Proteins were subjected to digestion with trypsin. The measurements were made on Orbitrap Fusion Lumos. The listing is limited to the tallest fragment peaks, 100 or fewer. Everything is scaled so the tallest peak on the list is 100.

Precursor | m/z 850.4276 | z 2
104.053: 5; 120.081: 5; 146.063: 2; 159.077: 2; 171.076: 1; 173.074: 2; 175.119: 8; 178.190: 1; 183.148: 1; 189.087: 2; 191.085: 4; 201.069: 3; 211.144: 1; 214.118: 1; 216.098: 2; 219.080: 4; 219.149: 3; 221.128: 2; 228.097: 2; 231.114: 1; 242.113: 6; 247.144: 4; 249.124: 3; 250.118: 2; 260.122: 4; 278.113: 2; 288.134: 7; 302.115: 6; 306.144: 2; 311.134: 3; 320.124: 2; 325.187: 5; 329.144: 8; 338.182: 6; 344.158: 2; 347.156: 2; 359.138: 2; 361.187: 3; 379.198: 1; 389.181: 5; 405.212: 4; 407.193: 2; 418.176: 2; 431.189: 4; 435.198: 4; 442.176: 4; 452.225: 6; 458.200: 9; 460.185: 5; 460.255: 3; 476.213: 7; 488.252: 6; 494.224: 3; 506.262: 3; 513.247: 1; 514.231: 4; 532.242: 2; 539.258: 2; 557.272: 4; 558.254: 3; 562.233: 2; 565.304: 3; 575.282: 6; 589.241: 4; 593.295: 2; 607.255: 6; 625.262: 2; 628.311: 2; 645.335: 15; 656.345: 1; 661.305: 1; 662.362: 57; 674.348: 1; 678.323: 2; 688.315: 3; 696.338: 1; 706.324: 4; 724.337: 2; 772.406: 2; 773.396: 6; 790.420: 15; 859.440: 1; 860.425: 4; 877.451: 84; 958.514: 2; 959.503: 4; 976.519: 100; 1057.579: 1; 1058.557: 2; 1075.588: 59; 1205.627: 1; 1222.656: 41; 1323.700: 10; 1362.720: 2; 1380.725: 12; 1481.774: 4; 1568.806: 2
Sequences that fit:
#1 MSTGTFVVSQPLNYR, probability 99%
Modifications: none; Molecular formula: C75H118N20O23S; Monoisotopic mass: 1698.8399 Da; Matched intensity: 84%; Backbone bonds with an ion: 14 of 14; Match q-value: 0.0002; Residues whose order the peaks leave open: none
Peak assignments: Imm-M at 104.05; Imm-F at 120.08; int TG at 159.08; int ST-H2O at 171.08; y1 at 175.12; int PL-CO at 183.15; int ST at 189.09; a2 at 191.09; b2-H2O at 201.07; int PL at 211.14; int SQ at 216.10; b2 at 219.08; int FV-CO at 219.15; int TF-CO at 221.13; int TF-H2O at 231.11; int TGT-H2O at 242.11; int FV at 247.14; int TF at 249.12; int NY-CO at 250.12; int TGT at 260.12; int NY at 278.11; int GTF-H2O at 288.13; b3-H2O at 302.12; int GTF at 306.14; b3 at 320.12; int PLN at 325.19; y2 at 338.18; int STGT at 347.16; b4-H2O at 359.14; int GTFV at 405.21; int TGTF at 407.19; y3-NH3 at 435.20; y3 at 452.23; b5-H2O at 460.19; int PLNY at 488.25; y4 at 565.30; b6-H2O at 607.26; b6 at 625.26; y5-NH3 at 645.34; y5 at 662.36; a7 at 696.34; b7-H2O at 706.32; b7 at 724.34; y6-NH3 at 773.40; y6 at 790.42; y7-H2O at 859.44; y7-NH3 at 860.43; y7 at 877.45; y8-H2O at 958.51; y8 at 976.52; y9-H2O at 1057.58; y9-NH3 at 1058.56; y9 at 1075.59; y10-NH3 at 1205.63; y10 at 1222.66; y11 at 1323.70; y12-H2O at 1362.72; y12 at 1380.73; y13 at 1481.77; y14 at 1568.81